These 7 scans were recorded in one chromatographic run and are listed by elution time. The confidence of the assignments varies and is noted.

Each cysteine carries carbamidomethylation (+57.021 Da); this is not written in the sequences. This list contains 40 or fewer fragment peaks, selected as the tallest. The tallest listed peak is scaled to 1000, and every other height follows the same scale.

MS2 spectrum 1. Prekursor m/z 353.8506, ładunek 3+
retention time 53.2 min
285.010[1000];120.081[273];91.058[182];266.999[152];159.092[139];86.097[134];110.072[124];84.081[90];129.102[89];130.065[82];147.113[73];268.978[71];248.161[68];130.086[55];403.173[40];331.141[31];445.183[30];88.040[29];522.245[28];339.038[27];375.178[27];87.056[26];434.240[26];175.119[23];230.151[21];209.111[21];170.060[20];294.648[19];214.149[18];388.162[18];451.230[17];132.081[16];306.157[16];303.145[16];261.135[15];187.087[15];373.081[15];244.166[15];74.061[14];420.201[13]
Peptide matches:
1. NIHGGFWTK, 0.90
Peak identities: 74.061 y1++ | 84.081 Imm-K-NH3 | 86.097 Imm-L/I | 87.056 a1 | 110.072 Imm-H | 120.081 Imm-F | 129.102 y1-H2O | 130.086 y1-NH3 | 147.113 y1 | 159.092 Imm-W | 209.111 y3-NH3++ | 230.151 y2-H2O | 248.161 y2 | 434.240 y3

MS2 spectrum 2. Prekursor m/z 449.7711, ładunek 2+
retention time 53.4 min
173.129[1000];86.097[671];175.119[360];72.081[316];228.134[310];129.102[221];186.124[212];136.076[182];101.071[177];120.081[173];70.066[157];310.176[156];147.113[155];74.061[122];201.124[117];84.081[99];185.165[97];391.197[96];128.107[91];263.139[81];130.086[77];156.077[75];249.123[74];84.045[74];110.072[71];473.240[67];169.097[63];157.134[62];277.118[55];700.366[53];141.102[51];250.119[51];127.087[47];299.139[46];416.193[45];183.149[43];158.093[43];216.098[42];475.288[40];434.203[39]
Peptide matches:
1. NVPLSQIK, 0.55
2. another sequence or form, 0.45
Peak identities: 70.066 Imm-P | 72.081 Imm-V | 84.045 Imm-Q-NH3 | 84.081 Imm-K-NH3 | 86.097 Imm-L/I | 101.071 Imm-Q | 129.102 y1-H2O | 130.086 y1-NH3 | 147.113 y1 | 186.124 a2 | 475.288 y4

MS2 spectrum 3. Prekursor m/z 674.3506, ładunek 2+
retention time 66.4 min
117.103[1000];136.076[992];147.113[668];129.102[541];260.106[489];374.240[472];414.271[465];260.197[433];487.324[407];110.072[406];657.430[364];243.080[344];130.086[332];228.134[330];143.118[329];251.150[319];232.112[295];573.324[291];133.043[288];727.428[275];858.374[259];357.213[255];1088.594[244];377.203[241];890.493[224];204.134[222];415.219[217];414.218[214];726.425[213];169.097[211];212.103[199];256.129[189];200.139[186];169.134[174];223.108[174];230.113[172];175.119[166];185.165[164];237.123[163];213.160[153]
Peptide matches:
1. VCSTNEGLLNIK, 0.99
Peak identities: 129.102 y1-H2O | 130.086 y1-NH3 | 133.043 Imm-C(cam) | 147.113 y1 | 232.112 a2 | 260.106 b2 | 260.197 y2 | 357.213 y3-NH3 | 374.240 y3 | 487.324 y4 | 657.430 y6 | 1088.594 y10

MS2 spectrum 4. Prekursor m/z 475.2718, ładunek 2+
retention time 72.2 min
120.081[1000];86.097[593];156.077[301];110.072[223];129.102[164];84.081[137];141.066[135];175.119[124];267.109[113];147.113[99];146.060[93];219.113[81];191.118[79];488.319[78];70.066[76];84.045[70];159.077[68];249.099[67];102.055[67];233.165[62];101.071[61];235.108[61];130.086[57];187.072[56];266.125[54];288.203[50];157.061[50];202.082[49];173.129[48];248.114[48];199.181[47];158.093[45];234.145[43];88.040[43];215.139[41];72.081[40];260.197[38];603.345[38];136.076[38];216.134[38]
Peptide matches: no reliable match

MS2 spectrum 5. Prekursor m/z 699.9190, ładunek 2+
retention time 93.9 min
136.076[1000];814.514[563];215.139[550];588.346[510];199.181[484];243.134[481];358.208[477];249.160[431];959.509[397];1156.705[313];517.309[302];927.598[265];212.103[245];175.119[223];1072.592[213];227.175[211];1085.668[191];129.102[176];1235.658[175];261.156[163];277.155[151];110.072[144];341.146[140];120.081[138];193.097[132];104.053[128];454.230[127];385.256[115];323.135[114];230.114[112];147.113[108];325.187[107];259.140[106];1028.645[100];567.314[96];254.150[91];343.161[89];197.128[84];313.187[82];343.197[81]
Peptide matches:
1. IEAGTLLIAGAITR, 0.99
Peak identities: 175.119 y1 | 212.103 internal-AGT-H2O | 215.139 a2 | 230.114 internal-AGT | 243.134 b2 | 259.140 y2-NH3 | 313.187 internal-IAGA | 343.197 internal-AGTL | 454.230 b5-H2O | 517.309 y5 | 567.314 b6-H2O | 588.346 y6 | 814.514 y8 | 927.598 y9 | 1028.645 y10 | 1085.668 y11 | 1156.705 y12

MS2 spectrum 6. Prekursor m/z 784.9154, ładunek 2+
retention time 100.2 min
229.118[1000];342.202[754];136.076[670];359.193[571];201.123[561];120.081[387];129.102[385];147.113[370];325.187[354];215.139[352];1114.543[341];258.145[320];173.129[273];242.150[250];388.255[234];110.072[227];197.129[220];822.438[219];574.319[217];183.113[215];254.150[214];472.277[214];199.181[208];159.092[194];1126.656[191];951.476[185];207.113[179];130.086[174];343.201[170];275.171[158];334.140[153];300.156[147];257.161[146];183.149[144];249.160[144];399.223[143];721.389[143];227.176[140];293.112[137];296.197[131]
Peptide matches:
1. IDLLYETFGEIQK, 0.99
Peak identities: 120.081 Imm-F | 129.102 y1-H2O | 130.086 y1-NH3 | 136.076 Imm-Y | 147.113 y1 | 199.181 internal-LL-CO | 201.123 a2 | 227.176 internal-LL | 229.118 b2 | 242.150 internal-IQ | 257.161 y2-H2O | 258.145 y2-NH3 | 275.171 y2 | 293.112 internal-YE | 300.156 internal-GEI | 334.140 internal-FGE | 342.202 b3 | 388.255 y3 | 574.319 y5 | 721.389 y6 | 822.438 y7 | 951.476 y8 | 1114.543 y9

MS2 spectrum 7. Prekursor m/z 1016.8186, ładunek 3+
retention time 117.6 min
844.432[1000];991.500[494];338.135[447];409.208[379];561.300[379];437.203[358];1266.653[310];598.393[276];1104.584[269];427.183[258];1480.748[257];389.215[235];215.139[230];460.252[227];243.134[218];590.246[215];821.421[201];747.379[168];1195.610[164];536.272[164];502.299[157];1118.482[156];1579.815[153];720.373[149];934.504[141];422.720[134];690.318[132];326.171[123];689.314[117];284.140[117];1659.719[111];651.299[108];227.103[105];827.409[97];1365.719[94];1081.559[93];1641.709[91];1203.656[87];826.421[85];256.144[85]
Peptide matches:
1. IEESDMYLHPDLDTWVIFPWTAGQGK, 0.90
Peak identities: 215.139 a2 | 243.134 b2 | 256.144 internal-PW-CO | 284.140 internal-PW | 326.171 internal-PDL | 389.215 y4 | 422.720 y8++ | 460.252 y5 | 561.300 y6 | 747.379 y7 | 826.421 y8-H2O | 827.409 y8-NH3 | 844.432 y8 | 991.500 y9 | 1104.584 y10 | 1118.482 b9 | 1203.656 y11 | 1641.709 b14-H2O | 1659.719 b14
Likely co-fragmented peptide: EPEVVDVANFLTSMGANIK, charge 2, m/z 1017.51; its peaks: 227.103 b2 | 502.299 y5 | 720.373 y7 | 821.421 y8 | 934.504 y9 | 1195.610 y11 | 1266.653 y12 | 1365.719 y13 | 1480.748 y14 | 1579.815 y15

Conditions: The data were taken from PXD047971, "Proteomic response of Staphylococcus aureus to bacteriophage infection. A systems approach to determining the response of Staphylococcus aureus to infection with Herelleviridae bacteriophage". Source species: Staphylococcus aureus. Enzyme: trypsin. Run on Q Exactive HF.